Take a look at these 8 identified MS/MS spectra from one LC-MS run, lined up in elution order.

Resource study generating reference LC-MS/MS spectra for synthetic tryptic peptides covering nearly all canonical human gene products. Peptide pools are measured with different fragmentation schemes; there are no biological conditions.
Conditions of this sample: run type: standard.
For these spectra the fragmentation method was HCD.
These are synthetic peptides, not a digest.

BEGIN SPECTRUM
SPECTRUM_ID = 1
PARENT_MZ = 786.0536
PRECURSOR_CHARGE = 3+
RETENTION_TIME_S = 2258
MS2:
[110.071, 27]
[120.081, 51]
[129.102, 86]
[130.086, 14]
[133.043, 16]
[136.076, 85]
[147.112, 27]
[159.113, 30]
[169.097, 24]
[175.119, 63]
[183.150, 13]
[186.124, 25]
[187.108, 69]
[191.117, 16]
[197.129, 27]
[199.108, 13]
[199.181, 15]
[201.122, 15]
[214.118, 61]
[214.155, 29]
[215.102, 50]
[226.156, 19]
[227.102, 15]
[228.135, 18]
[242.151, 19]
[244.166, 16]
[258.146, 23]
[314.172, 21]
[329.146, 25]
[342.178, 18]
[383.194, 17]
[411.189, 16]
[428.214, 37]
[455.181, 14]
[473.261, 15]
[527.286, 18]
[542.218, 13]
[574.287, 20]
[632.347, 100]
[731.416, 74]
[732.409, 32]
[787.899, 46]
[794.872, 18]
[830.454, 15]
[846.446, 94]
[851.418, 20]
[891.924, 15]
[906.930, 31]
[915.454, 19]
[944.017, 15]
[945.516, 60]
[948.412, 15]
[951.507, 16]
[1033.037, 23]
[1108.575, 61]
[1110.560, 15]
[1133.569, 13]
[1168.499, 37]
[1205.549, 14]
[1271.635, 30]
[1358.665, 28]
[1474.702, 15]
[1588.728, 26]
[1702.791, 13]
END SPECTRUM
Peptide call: VDVNVQIDDSYYVDVGGSQKR
Assignment confidence: very high
Other possibilities: none
Matched intensity: 59%
Residues whose order the peaks leave open: V1-D2, G16-K20
Annotated peaks:
- immonium Y, 136.076
- y1, 175.119
- int VN-CO, 186.124
- a2, 187.108
- int VN, 214.118
- int QI-CO, 214.155
- b2, 215.102
- int VQ, 228.135
- int QI, 242.151
- b3, 314.172
- int DVN, 329.146
- int NVQ, 342.178
- b4-NH3, 411.189
- b4, 428.214
- y9^2+, 473.261
- b5, 527.286
- y6, 632.347
- y7, 731.416
- y14^2+, 794.872
- y8, 846.446
- y15^2+, 851.418
- y16-NH3^2+, 906.930
- y16^2+, 915.454
- y9, 945.516
- y10, 1108.575
- y11, 1271.635
- y12, 1358.665
- y14, 1588.728

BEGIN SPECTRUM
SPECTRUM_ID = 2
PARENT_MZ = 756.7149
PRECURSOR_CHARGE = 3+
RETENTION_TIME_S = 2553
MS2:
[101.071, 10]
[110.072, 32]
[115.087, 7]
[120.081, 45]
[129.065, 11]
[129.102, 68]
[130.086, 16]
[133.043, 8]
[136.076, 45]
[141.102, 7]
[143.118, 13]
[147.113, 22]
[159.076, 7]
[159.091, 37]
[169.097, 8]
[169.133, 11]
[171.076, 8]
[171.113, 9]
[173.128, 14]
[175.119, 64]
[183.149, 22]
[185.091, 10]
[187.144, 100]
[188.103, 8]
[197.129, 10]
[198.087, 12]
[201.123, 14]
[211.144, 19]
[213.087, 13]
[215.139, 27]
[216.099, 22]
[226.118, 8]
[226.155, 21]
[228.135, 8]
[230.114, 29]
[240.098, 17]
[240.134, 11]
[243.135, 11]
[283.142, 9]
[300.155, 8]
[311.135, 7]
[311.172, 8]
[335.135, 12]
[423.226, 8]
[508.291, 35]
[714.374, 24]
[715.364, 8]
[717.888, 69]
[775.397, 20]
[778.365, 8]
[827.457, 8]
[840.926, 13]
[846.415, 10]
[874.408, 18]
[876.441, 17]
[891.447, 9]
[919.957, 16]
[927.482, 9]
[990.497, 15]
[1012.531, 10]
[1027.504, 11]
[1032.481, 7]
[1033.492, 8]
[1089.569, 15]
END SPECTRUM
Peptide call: TLNTSAMDGTGLVVERDFSVR
Assignment confidence: high
Other possibilities: none
Matched intensity: 42%
Residues whose order the peaks leave open: T1-L2, N3-T4, G9-D17, F18-V20
Annotated peaks:
- immonium F, 120.081
- y1, 175.119
- a2, 187.144
- b2-H2O, 197.129
- int GTG-H2O, 198.087
- b2, 215.139
- int GTG, 216.099
- b3-H2O, 311.172
- y4, 508.291
- y13^2+, 717.888
- y14^2+, 775.397
- y15^2+, 840.926
- y16^2+, 876.441
- y17^2+, 919.957
- y8-NH3, 990.497
- y19^2+, 1027.504
- y9-NH3, 1089.569

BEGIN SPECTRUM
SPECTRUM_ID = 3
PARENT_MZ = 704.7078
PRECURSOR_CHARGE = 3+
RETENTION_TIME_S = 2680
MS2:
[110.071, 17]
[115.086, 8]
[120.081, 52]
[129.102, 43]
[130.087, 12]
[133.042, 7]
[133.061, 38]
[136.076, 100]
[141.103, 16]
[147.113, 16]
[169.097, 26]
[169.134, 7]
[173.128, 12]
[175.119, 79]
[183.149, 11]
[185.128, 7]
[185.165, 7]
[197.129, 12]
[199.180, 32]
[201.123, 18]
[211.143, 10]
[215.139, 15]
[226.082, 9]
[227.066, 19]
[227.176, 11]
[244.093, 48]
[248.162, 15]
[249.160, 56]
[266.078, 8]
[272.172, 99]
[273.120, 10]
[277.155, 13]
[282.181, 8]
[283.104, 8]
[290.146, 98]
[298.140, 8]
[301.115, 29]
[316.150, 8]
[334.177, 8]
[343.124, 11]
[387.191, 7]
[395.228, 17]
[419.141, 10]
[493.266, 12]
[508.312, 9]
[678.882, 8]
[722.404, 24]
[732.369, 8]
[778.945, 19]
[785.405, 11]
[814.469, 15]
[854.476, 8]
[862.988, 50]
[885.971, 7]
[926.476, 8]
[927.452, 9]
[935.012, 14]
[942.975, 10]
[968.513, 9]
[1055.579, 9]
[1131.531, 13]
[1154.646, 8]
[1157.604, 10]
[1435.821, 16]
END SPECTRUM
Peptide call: DQGSPALSANVSLRVLVDDR
Assignment confidence: very high
Other possibilities: none
Matched intensity: 35%
Residues whose order the peaks leave open: D1-Q2, A9-V17
Annotated peaks:
- y1, 175.119
- b2-H2O, 226.082
- b2-NH3, 227.066
- b2, 244.093
- a3, 273.120
- int PAL, 282.181
- b3-H2O, 283.104
- y2, 290.146
- b3, 301.115
- y12^2+, 678.882
- y13^2+, 722.404
- y14^2+, 778.945
- y15^2+, 814.469
- b17^2+, 854.476
- y16^2+, 862.988
- y18^2+, 935.012
- y9-NH3, 1055.579
- y10-NH3, 1154.646

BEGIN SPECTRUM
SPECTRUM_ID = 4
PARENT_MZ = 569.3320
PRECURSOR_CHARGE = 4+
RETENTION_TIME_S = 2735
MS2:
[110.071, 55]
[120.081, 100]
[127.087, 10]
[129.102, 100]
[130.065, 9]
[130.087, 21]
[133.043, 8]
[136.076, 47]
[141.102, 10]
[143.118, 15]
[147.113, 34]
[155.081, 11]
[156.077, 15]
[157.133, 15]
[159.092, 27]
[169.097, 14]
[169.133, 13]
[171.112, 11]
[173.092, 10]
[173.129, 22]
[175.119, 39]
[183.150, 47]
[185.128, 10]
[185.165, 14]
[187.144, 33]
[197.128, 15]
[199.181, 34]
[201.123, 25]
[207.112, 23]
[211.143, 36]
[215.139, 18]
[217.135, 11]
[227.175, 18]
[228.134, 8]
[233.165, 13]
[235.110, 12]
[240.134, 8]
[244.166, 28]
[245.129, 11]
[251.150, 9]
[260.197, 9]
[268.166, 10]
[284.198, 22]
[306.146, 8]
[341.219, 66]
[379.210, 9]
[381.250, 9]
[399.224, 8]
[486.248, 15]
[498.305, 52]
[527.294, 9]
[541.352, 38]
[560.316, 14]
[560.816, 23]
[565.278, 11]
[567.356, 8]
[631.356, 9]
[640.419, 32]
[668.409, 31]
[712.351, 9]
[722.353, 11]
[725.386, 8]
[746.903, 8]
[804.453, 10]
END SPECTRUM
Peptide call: RVLEAVPPGPHWLLGTPLPPK
Assignment confidence: high
Other possibilities: none
Matched intensity: 43%
Residues whose order the peaks leave open: R1-E4, A5-V6, P7-L18
Annotated peaks:
- immonium H, 110.071
- b2-NH3^2+, 120.081
- y1-H2O, 129.102
- y1-NH3, 130.087
- y1, 147.113
- immonium W, 159.092
- y3^2+, 171.112
- y2, 244.166
- int AVP, 268.166
- int LLG, 284.198
- y3, 341.219
- int PPGPH, 486.248
- b4, 498.305
- a6, 640.419
- b6, 668.409

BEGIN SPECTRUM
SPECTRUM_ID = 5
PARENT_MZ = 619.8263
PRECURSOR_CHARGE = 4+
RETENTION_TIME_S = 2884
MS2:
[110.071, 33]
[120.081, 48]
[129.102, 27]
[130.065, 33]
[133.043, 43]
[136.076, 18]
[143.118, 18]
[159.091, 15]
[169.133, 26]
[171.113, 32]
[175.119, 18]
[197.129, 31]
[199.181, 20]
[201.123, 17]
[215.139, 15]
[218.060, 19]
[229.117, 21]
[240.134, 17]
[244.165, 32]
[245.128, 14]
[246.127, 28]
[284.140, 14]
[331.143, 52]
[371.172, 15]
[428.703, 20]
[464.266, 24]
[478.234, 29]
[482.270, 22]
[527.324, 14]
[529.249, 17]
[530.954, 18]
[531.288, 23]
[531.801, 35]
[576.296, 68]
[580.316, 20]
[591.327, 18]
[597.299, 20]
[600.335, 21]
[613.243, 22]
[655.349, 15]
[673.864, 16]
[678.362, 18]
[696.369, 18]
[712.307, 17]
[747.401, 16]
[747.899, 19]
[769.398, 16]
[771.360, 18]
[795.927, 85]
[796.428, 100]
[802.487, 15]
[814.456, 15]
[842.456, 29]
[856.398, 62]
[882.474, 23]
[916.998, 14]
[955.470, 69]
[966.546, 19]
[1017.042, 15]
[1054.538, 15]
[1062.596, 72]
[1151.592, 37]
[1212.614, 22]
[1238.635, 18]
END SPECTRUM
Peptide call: LGC[+57.0215]LLERLPWSPVVC[+57.0215]VDHTPK
Assignment confidence: very high
Other possibilities: none
Matched intensity: 44%
Residues whose order the peaks leave open: L1-G2, L5-R7, L8-W10, H18-T19, P20-K21
Annotated peaks:
- immonium H, 110.071
- y1-H2O, 129.102
- immonium C(cam), 133.043
- a2, 143.118
- immonium W, 159.091
- b2, 171.113
- y2, 244.165
- b3, 331.143
- int PWS, 371.172
- y7^2+, 428.703
- y4-H2O, 464.266
- y8^2+, 478.234
- y4, 482.270
- y10^2+, 576.296
- y5, 597.299
- y17^3+, 678.362
- y6, 696.369
- y19^3+, 769.398
- a7, 814.456
- b7, 842.456
- y7, 856.398
- y8, 955.470
- y17^2+, 1017.042
- y9, 1054.538
- y10, 1151.592
- y11, 1238.635

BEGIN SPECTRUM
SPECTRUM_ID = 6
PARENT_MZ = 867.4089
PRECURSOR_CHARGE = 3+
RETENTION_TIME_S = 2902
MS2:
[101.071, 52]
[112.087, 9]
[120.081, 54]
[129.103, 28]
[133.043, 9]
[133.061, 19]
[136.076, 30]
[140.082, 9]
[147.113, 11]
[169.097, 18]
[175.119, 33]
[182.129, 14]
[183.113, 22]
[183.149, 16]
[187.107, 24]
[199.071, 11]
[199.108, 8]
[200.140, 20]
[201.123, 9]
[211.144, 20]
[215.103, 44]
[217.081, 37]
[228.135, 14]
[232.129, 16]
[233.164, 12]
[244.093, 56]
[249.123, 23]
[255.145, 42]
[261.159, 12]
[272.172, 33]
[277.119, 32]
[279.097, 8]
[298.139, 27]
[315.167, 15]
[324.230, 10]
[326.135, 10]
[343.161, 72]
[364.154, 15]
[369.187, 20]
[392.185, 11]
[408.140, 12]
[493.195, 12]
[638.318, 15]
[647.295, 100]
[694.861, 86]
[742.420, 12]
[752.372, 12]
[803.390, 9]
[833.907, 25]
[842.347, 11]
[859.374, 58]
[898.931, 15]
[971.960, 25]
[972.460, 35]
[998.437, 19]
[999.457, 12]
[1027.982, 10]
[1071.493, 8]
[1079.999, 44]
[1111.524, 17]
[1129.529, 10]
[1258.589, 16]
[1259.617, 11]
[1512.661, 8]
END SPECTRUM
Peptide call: VDQVSEFEYDLFIRPDTC[+57.0215]NPR
Assignment confidence: very high
Other possibilities: none
Matched intensity: 80%
Residues whose order the peaks leave open: V1-D2, S5-E6, F7-E8, F12-R14, P15-D16, C18-N19
Annotated peaks:
- immonium Q, 101.071
- immonium R-NH3, 112.087
- immonium F, 120.081
- immonium C(cam), 133.043
- immonium Y, 136.076
- y1, 175.119
- a2, 187.107
- int SE-H2O, 199.071
- int QV-CO, 200.140
- b2, 215.103
- int SE, 217.081
- int QV, 228.135
- int LF-CO, 233.164
- int DQ, 244.093
- int EF-CO, 249.123
- y2-NH3, 255.145
- int LF, 261.159
- y2, 272.172
- int EF, 277.119
- int YD, 279.097
- a3, 315.167
- b3-NH3, 326.135
- b3, 343.161
- y3-NH3, 369.187
- int YDL, 392.185
- int EYD, 408.140
- int SEFE, 493.195
- y10^2+, 638.318
- y5, 647.295
- y11^2+, 694.861
- y12^2+, 752.372
- y13^2+, 833.907
- y7-NH3, 842.347
- y7, 859.374
- y15^2+, 971.960
- y15^2+ iso1, 972.460
- y8-NH3, 998.437
- b17^2+, 1027.982
- y17-NH3^2+, 1071.493
- y17^2+, 1079.999
- y9-NH3, 1111.524
- y18^2+, 1129.529
- y10-NH3, 1258.589

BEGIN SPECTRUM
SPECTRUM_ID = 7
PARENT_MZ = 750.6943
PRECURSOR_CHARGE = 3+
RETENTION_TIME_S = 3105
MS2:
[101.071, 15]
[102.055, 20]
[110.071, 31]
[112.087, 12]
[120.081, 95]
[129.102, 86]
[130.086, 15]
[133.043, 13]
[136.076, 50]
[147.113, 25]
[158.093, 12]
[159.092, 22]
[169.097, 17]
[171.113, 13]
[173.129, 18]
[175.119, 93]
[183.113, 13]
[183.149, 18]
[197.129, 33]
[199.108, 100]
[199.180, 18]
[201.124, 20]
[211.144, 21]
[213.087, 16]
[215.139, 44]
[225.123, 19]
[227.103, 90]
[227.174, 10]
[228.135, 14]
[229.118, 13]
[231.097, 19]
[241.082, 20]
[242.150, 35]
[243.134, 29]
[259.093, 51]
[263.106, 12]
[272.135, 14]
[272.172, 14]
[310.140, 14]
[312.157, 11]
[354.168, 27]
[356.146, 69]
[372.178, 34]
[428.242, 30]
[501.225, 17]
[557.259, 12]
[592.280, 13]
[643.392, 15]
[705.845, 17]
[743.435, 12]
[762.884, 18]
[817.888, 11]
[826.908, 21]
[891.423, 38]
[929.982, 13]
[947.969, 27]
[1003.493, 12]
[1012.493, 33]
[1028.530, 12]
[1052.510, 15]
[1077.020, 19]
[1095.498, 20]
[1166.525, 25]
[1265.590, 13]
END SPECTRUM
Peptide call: PEEIEELQVAFQEFDRDR
Assignment confidence: high
Other possibilities: none
Matched intensity: 64%
Residues whose order the peaks leave open: E6-L7, Q8-V9, A10-D17
Annotated peaks:
- immonium Q, 101.071
- immonium E, 102.055
- immonium R-NH3, 112.087
- immonium F, 120.081
- y1-NH3, 158.093
- int VA, 171.113
- y1, 175.119
- a2, 199.108
- int EI-CO, 215.139
- int EI-H2O, 225.123
- b2, 227.103
- int QV, 228.135
- int EE-CO, 231.097
- int EE-H2O, 241.082
- int LQ, 242.150
- int EI, 243.134
- int EE, 259.093
- y2-H2O, 272.135
- int EEI-H2O, 354.168
- b3, 356.146
- int EEI, 372.178
- y3-H2O, 428.242
- y9^2+, 592.280
- y11^2+, 705.845
- y13^2+, 826.908
- y14^2+, 891.423
- y15^2+, 947.969
- y16-H2O^2+, 1003.493
- y16^2+, 1012.493
- y17^2+, 1077.020
- y8-NH3, 1095.498
- y9-NH3, 1166.525
- y10-NH3, 1265.590

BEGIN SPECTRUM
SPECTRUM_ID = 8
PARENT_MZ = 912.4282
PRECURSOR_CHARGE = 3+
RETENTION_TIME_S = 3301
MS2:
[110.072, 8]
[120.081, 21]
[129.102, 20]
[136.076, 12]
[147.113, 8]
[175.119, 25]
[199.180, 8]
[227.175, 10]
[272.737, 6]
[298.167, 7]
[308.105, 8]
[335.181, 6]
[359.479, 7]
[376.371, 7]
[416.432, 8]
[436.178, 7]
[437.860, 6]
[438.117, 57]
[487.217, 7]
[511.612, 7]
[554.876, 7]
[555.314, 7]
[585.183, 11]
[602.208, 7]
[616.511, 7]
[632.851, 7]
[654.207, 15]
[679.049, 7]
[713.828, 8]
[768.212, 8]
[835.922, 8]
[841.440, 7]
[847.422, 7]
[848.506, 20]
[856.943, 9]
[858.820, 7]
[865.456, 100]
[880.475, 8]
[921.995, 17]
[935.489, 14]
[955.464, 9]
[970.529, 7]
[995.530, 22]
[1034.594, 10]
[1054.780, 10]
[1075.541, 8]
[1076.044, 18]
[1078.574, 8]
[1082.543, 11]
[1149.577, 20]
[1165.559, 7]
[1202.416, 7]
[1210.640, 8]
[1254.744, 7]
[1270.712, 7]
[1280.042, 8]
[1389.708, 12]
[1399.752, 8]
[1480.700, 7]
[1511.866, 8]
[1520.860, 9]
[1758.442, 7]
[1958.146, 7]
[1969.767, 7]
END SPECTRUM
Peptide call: C[+57.0215]FMFC[+57.0215]FIPSRPEEVGEFWLKR
Assignment confidence: high
Other possibilities: none
Matched intensity: 33%
Residues whose order the peaks leave open: C1-F2, M3-F4, P8-R10, P11-E13, V14-K20
Annotated peaks:
- immonium F, 120.081
- y1, 175.119
- b2, 308.105
- y14-NH3^2+, 856.943
- y14^2+, 865.456
- y15^2+, 921.995
- y16^2+, 995.530
- y8, 1034.594
- y17^2+, 1075.541
- y17^2+ iso1, 1076.044
- y11, 1389.708